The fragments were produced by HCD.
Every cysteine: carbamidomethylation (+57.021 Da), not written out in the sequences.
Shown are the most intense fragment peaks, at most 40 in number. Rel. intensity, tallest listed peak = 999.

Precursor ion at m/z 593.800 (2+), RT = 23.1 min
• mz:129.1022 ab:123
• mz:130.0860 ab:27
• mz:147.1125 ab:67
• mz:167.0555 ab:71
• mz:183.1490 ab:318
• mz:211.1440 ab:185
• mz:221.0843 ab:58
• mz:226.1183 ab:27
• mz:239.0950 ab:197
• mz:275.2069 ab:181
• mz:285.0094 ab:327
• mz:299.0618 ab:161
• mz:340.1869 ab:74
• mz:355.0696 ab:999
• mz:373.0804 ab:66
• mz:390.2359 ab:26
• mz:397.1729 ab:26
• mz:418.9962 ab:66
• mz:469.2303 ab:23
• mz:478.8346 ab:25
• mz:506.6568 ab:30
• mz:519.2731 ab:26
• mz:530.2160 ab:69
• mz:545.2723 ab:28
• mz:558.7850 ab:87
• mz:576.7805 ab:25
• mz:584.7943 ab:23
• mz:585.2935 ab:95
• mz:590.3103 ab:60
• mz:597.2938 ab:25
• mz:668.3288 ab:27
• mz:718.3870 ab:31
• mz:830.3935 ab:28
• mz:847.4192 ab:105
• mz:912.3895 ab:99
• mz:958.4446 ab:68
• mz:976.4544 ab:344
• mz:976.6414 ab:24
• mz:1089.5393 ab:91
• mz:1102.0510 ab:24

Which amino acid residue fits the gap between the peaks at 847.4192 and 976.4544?
Peak-to-peak difference 129.0352; matches glutamate (E), residue mass 129.0426.

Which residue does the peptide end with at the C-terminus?
It is lysine (K).

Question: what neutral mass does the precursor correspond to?
The expression (m/z − 1.00728) × 2 evaluates to 1185.585 Da.

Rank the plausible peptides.
- PLEEQAEDKK: 99%

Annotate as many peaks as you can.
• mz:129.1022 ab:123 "y1-H2O"
• mz:130.0860 ab:27 "y1-NH3"
• mz:147.1125 ab:67 "y1"
• mz:167.0555 ab:71 "none"
• mz:183.1490 ab:318 "a2"
• mz:211.1440 ab:185 "b2"
• mz:221.0843 ab:58 "none"
• mz:226.1183 ab:27 "none"
• mz:239.0950 ab:197 "none"
• mz:275.2069 ab:181 "y2"
• mz:285.0094 ab:327 "none"
• mz:299.0618 ab:161 "none"
• mz:340.1869 ab:74 "b3"
• mz:355.0696 ab:999 "none"
• mz:373.0804 ab:66 "none"
• mz:390.2359 ab:26 "y3"
• mz:397.1729 ab:26 "none"
• mz:418.9962 ab:66 "none"
• mz:469.2303 ab:23 "b4"
• mz:478.8346 ab:25 "none"
• mz:506.6568 ab:30 "none"
• mz:519.2731 ab:26 "y4"
• mz:530.2160 ab:69 "none"
• mz:545.2723 ab:28 "y9^2"
• mz:558.7850 ab:87 "none"
• mz:576.7805 ab:25 "none"
• mz:584.7943 ab:23 "prec-H2O^2"
• mz:585.2935 ab:95 "prec-NH3^2"
• mz:590.3103 ab:60 "y5"
• mz:597.2938 ab:25 "b5"
• mz:668.3288 ab:27 "b6"
• mz:718.3870 ab:31 "y6"
• mz:830.3935 ab:28 "y7-NH3"
• mz:847.4192 ab:105 "y7"
• mz:912.3895 ab:99 "b8"
• mz:958.4446 ab:68 "y8-H2O"
• mz:976.4544 ab:344 "y8"
• mz:976.6414 ab:24 "none"
• mz:1089.5393 ab:91 "y9"
• mz:1102.0510 ab:24 "none"

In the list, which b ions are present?
b2, b3, b4, b5, b6 and b8.

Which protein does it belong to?
Phosphatase and actin regulator 2 (PHACTR2, O75167), residues 131 to 140.

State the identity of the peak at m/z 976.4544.
m/z 976.4544 is identified as y8, representing the last 8 residues (EEQAEDKK), charge 1+.